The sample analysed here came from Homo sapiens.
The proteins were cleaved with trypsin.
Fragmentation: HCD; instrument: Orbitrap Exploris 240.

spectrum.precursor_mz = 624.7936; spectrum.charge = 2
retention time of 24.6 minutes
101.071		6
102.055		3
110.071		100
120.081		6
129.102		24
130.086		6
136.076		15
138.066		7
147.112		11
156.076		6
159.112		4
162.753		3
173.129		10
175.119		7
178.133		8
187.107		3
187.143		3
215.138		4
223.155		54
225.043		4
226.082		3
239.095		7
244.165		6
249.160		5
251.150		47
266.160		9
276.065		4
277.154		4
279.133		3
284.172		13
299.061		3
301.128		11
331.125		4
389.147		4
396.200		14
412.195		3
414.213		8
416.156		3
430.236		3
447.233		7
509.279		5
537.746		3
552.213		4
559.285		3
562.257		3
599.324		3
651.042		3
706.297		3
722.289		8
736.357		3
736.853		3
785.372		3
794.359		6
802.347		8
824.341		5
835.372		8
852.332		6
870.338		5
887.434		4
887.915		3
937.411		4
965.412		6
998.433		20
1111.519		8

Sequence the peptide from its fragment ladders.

For precursor m/z 624.7936 and charge 2+: neutral mass 1247.573 Da.

y series, C-terminal end first, starting from the mass of water plus a proton (19.018):
y1 147.112: +128.094 = K
y2 284.172: +137.060 = H
y3 447.233: +163.061 = Y
y4 562.257: +115.024 = D
y5 722.289: +160.032 = C(+57.02)
y6 835.372: +113.083 = L/I
y7 998.433: +163.061 = Y
y8 1111.519: +113.086 = L/I
Interval from the last y ion to the full peptide (MH+): 137.06 = H

b fragments, read from the N-terminus, starting with one proton (1.007):
b2 251.150: +250.143 = perhaps H + L/I (order unknown)
b3 414.213: +163.063 = Y
b? 802.347: +388.134 = an unresolved gap
b? 965.412: +163.065 = Y
From the final b ion to the whole peptide (MH+ minus water): 265.16 = perhaps H + K (order unknown)

The match is the peptide HLYIC[Carbamidomethyl]DYHK. Its calculated mass is 1247.576 Da. These steps cannot tell L from I.

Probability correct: 99%
Peaks accounted for:
147.112  y1 +K
284.172  y2 +H
447.233  y3 +Y
562.257  y4 +D
722.289  y5 +C[Carbamidomethyl]
835.372  y6 +I
998.433  y7 +Y
1111.519  y8 +L
251.150  b2 +HL
414.213  b3 +Y
802.347  b6 +IC[Carbamidomethyl]D
965.412  b7 +Y
129.102  y1-H2O
130.086  y1-NH3
266.160  y2-H2O
396.200  b3-H2O
509.279  b4-H2O
223.155  a2
249.160  int LY-CO
276.065  int C[Carbamidomethyl]D
277.154  int LY
301.128  int YH
389.147  int IC[Carbamidomethyl]D
416.156  int DYH
552.213  int YIC[Carbamidomethyl]D
110.071  imm(H)
136.076  imm(Y)